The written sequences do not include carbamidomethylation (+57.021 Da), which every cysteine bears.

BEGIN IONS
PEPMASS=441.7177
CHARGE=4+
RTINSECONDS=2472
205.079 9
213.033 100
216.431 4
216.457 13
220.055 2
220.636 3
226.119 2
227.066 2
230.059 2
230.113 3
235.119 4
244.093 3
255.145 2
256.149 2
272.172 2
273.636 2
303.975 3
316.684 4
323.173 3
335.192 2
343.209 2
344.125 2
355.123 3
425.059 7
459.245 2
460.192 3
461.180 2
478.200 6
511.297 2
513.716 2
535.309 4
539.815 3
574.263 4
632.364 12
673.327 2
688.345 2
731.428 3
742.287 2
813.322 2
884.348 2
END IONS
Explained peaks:
272.172	y2
343.209	y3
220.636	y4++
511.297	y5
256.149	y5++
742.287	b7
813.322	b8
884.348	b9
478.200	b10++
513.716	b11++
255.145	y2-NH3
Peptide matches:
* AAHDTDMAAAAAGVAPAPR, very likely, 90%
Modified residues: none
Precursor error: -0.2 ppm
Protein match: Guanine nucleotide-binding protein G(I)/G(S)/G(T) subunit beta-3b isoform X1 (gnb3b, A0AC58HXX6)
Location: 24-42
Neutral mass: 1762.842 Da
Order not shown by the fragments: A1-M7, A12-V14, P18-R19

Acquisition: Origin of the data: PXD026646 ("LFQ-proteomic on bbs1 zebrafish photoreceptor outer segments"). The sample was taken from Danio rerio. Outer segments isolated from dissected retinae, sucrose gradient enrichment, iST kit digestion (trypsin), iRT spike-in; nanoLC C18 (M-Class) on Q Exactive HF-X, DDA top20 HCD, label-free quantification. The protein sample was treated with trypsin for digestion. Fragmentation type: HCD.